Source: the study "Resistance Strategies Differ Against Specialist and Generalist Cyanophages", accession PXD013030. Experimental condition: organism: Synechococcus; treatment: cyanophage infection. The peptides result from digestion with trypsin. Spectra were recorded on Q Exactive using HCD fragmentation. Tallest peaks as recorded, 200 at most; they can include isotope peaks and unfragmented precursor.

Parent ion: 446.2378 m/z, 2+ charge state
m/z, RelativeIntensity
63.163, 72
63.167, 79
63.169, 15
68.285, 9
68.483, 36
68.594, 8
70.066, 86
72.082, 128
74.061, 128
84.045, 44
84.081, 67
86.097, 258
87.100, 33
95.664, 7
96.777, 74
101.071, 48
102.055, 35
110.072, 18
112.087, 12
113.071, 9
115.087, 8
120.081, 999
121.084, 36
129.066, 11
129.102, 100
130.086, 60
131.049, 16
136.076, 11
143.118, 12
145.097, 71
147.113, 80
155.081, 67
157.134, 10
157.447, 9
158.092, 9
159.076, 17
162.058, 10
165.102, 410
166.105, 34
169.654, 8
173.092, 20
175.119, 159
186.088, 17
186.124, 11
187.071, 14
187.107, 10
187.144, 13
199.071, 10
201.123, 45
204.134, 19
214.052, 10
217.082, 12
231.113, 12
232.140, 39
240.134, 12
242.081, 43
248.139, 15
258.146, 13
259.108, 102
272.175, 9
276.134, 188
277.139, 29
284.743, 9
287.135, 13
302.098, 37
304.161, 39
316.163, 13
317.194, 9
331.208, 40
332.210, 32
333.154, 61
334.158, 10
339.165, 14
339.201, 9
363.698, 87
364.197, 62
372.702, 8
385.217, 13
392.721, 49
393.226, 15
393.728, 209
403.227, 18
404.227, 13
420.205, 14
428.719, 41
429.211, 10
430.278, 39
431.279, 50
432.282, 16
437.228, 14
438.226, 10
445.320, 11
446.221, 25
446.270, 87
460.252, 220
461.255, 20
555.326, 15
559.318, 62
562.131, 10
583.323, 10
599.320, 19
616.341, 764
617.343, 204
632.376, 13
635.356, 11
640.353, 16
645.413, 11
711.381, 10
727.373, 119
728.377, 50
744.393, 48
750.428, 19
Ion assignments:
72.082: Imm-V
84.045: Imm-E-18
101.071: Imm-Q
102.055: Imm-E
112.087: Imm-R-17
120.081: Imm-F
121.084: Imm-F isotope
158.092: y1-17
175.119: y1
186.088: int QG
248.139: a2
259.108: b2-17
276.134: b2
277.139: b2 isotope
287.135: y2-17
304.161: y2
333.154: b3
334.158: b3 isotope
363.698: y7-18^2+
364.197: y7-18^2+ isotope
372.702: y7^2+
385.217: y3-18
403.227: y3
437.228: precursor-18^2+
460.252: y4
461.255: y4 isotope
559.318: y5
599.320: y6-17
616.341: y6
617.343: y6 isotope
727.373: y7-17
728.377: y7-17 isotope
744.393: y7
Match: FQGVGVER (near certain)
Modifications: none
Chemical formula: C39H62N12O12
Theoretical neutral mass: 890.4610 Da
Precursor mass error: +0.0 ppm
Neutral mass: 890.461 Da